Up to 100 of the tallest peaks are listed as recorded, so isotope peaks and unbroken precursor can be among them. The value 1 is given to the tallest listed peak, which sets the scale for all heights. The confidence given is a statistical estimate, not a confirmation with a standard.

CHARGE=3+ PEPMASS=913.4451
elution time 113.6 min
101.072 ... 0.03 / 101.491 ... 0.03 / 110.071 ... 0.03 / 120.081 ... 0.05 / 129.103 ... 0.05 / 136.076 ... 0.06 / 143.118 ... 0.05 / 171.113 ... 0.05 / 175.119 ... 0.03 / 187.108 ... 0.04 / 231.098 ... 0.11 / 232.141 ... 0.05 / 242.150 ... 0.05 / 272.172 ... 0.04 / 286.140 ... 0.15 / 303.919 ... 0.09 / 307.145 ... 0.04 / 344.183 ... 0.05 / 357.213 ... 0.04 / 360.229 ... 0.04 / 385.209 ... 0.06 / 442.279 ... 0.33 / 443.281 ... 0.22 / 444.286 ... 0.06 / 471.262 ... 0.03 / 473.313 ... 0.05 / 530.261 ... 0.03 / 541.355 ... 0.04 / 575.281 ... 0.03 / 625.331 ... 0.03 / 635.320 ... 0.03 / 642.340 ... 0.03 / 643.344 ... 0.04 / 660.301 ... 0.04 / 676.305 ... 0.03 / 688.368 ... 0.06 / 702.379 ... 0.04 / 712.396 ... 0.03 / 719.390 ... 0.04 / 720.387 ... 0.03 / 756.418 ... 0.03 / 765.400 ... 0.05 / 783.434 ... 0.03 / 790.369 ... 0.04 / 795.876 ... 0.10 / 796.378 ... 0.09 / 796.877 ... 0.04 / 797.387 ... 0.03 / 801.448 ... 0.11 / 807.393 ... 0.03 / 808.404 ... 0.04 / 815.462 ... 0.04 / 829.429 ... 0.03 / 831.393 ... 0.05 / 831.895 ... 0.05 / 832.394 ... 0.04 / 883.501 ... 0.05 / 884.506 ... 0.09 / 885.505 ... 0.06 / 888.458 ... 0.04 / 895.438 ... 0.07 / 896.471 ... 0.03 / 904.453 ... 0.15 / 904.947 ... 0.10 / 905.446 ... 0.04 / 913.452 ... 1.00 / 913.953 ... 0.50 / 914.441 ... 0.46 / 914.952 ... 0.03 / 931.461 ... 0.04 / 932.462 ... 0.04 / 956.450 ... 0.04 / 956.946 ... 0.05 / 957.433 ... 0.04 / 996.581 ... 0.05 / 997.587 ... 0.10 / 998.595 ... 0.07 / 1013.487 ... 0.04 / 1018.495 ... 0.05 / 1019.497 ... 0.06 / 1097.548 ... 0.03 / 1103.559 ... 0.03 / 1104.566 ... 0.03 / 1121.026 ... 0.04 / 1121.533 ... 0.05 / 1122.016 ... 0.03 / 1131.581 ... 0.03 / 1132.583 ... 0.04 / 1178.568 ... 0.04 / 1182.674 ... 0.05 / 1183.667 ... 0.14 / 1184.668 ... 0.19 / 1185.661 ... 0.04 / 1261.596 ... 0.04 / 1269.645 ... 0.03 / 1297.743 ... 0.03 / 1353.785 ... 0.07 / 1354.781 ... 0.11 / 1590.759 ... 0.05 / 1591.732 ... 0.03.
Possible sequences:
  AVDVLSELSYAPMTPDHFPTLFC[Carbamidomethyl]K | probable, 90%
PTMs: carbamidomethylation on C23; Calculated mass: 2737.3132 Da; Cleavages seen: 10 of 23; From protein: Pyruvate dehydrogenase phosphatase regulatory subunit, mitochondrial (Pdpr, Q7TSQ8); Residues: 630-653; Taxon: Mus musculus; Observed mass: 2737.313 Da; Residues the ladder does not order: A1-V2, S6-L8, S9-Y10, P12-T14, P15-F18, P19-F22, C23-K24
Fragment annotation: y2 307.145 | y6 765.400 | y10 1261.596 | y13 1590.759 | y13(2+) 795.876 | y14(2+) 831.393 | y16(2+) 956.450 | y19(2+) 1121.026 | b2 171.113 | b3 286.140 | b4 385.209 | y1-H2O 129.103 | y7-NH3 895.438 | b9-H2O 896.471 | a2 143.118 | a4 357.213 | p(3+) 913.452 | imm(H) 110.071 | imm(F) 120.081 | imm(Y) 136.076 | y13(2+) isotope 796.378 | y13(2+) 2nd isotope 796.877 | y14(2+) isotope 831.895 | y14(2+) 2nd isotope 832.394 | y16(2+) isotope 956.946 | y19(2+) isotope 1121.533
Further peaks fit a co-eluting peptide: TELQGLWINDIVPIGR, 2+, precursor 912.50. Ions: y1 175.119 | b2 231.098 | y2 232.141 | b3 344.183 | y4 442.279 | y8 883.501 | y9 996.581 | y10 1182.674

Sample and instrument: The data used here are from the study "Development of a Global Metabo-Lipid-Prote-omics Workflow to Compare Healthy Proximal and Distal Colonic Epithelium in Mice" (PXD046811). organism=Mus musculus. The sample: genotype: wild type; health: healthy. Cleavage enzyme: trypsin. Mass spectrometer: Q Exactive HF-X. Fragmentation method: HCD.